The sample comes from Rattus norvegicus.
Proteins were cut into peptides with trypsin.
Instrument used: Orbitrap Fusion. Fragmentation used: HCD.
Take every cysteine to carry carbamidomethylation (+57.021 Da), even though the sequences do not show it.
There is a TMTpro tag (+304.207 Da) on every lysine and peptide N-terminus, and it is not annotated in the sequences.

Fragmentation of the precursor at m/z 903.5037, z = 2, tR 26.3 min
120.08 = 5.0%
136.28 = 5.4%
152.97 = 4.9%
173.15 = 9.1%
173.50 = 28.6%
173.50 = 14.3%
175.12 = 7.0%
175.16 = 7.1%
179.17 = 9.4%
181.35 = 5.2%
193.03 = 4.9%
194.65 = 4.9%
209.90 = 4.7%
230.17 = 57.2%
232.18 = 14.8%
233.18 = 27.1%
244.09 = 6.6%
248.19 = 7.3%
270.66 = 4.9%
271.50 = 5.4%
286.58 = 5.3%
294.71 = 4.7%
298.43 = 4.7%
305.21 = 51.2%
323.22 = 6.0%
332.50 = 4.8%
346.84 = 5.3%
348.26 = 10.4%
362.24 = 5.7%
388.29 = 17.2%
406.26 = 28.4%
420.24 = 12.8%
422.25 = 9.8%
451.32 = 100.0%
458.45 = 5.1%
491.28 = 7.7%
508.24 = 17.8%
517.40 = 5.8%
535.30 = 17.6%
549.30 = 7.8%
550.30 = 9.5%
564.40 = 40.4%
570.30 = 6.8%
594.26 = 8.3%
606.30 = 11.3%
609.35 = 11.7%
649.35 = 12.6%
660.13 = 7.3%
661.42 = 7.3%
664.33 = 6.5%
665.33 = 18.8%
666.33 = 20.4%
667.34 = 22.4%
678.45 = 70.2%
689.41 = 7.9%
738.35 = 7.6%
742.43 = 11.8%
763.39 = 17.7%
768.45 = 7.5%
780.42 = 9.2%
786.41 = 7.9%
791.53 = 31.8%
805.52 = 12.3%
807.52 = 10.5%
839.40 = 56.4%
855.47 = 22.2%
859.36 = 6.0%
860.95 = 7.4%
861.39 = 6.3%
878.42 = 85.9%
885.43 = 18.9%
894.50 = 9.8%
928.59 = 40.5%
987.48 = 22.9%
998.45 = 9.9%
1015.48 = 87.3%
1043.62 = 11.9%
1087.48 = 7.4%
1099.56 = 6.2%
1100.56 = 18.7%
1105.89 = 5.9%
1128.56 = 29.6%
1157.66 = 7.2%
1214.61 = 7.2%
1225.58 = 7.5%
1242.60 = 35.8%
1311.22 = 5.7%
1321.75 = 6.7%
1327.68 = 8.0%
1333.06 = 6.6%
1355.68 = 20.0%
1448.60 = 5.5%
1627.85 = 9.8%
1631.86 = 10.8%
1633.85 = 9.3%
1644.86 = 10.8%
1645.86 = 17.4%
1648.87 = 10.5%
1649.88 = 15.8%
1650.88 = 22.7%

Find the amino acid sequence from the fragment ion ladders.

The uncharged mass of the precursor at m/z 903.5037 (2+) is 1804.993 Da.

y fragments, read from the C-terminus, starting with one water and one proton (19.018):
y1 451.32: +432.30 = K(+304.21)
y2 564.40: +113.08 = L/I
y3 678.45: +114.05 = N
y4 791.53: +113.08 = L/I
y5 928.59: +137.06 = H
y6 1043.62: +115.03 = D
y7 1157.66: +114.04 = N
Last y ion to MH+: 648.34 = residues left unassigned

The b ions, taken from the N-terminus, build up from a proton (1.007):
b1 406.26: +405.25 = T with the terminal +304.21
b2 535.30: +129.04 = E
b3 649.35: +114.05 = N
b4 763.39: +114.04 = N
b5 878.42: +115.03 = D
b6 1015.48: +137.06 = H
b7 1128.56: +113.08 = L/I
b8 1242.60: +114.04 = N
b9 1355.68: +113.08 = L/I
From the end of the b ladder to the whole peptide (MH+, less water): 432.31 = K(+304.21)

It matches TENNDHINLK, which is 1804.993 Da by calculation. Note that the steps do not separate L from I.

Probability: 99%
Annotated peaks: y1 = 451.32 | b6 = 1015.48 | b5 = 878.42 | y3 = 678.45 | whole tag = 305.21 | y5 = 928.59 | y2 = 564.40 | b8 = 1242.60 | y4 = 791.53 | b7 = 1128.56 | b1 = 406.26 | a6 = 987.48 | b9 = 1355.68 | a7 = 1100.56 | b6 2+ = 508.24 | b4 = 763.39 | b2 = 535.30 | b3 = 649.35 | y6 = 1043.62 | b6-NH3 = 998.45 | p-H2O 2+ = 894.50 | a9 = 1327.68 | b8-NH3 = 1225.58 | y3-NH3 = 661.42 | a8 = 1214.61 | y7 = 1157.66 | int. EN = 244.09 | b5-NH3 = 861.39